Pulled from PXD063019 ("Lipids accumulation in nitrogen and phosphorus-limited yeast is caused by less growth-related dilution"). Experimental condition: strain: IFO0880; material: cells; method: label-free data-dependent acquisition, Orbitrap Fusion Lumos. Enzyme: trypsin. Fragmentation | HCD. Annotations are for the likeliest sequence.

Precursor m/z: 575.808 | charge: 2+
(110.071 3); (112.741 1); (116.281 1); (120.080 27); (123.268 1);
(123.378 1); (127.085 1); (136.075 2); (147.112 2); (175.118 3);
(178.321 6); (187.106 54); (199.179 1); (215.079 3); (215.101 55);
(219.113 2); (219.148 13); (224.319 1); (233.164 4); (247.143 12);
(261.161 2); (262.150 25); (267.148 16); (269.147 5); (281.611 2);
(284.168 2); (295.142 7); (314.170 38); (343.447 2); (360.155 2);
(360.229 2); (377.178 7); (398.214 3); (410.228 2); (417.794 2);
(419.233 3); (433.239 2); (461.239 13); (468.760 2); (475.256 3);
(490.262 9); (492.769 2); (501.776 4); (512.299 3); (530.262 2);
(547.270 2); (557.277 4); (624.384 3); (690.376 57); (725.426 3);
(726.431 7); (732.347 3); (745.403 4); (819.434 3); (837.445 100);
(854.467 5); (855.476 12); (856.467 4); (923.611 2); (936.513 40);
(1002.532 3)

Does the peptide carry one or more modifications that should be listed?
None.

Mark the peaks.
{"175.118": "y1", "262.150": "y2", "377.178": "y3", "490.262": "y4", "690.376": "y6", "837.445": "y7", "936.513": "y8", "468.760": "y8²⁺", "215.101": "b2", "314.170": "b3", "461.239": "b4", "360.155": "y3-NH3", "819.434": "y7-H2O", "187.106": "a2", "219.148": "internal VF-CO", "233.164": "internal FL-CO", "247.143": "internal VF", "261.161": "internal FL", "360.229": "internal VFL", "120.080": "immonium F"}

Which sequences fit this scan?
DVVFLSLDSR
Est. probability: 0.99

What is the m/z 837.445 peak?
m/z 837.445 = y7; the last 7 residues (FLSLDSR), charge 1+.

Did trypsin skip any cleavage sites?
Zero missed sites.

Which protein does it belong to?
Serine-threonine kinase receptor-associated protein (Rt10032_c16g5664, A0A511KMT2, Rhodotorula toruloides), residues 256 to 265; the same sequence is also encoded elsewhere (other genes: 2).